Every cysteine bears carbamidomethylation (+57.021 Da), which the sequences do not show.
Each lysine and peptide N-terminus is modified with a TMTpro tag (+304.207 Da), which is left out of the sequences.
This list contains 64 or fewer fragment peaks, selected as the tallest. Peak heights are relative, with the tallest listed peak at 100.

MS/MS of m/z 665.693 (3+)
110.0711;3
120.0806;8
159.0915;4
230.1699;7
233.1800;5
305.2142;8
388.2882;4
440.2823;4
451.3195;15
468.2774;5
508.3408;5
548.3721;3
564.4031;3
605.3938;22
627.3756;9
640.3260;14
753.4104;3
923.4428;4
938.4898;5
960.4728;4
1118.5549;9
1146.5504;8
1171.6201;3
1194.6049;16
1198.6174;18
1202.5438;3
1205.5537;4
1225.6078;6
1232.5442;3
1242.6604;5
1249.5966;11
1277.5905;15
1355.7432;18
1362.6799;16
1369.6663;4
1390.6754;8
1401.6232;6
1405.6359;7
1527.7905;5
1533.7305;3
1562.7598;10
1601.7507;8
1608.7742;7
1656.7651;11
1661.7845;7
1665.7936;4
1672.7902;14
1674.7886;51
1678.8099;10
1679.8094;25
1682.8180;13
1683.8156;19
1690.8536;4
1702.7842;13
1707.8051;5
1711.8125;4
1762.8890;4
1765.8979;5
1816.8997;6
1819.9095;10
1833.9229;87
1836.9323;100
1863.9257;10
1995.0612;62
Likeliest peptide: no reliable match
Measured neutral mass: 1994.057 Da

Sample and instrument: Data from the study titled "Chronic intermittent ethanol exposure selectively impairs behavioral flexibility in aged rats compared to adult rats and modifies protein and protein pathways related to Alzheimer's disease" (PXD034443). Sample: Rattus norvegicus. Recorded for this sample: material: hippocampus; time: aged (70 weeks old at start); tmt mix: ethanol gavage and water gavage rats; fraction: 16. Enzyme: trypsin. The peptides were measured on Q Exactive HF.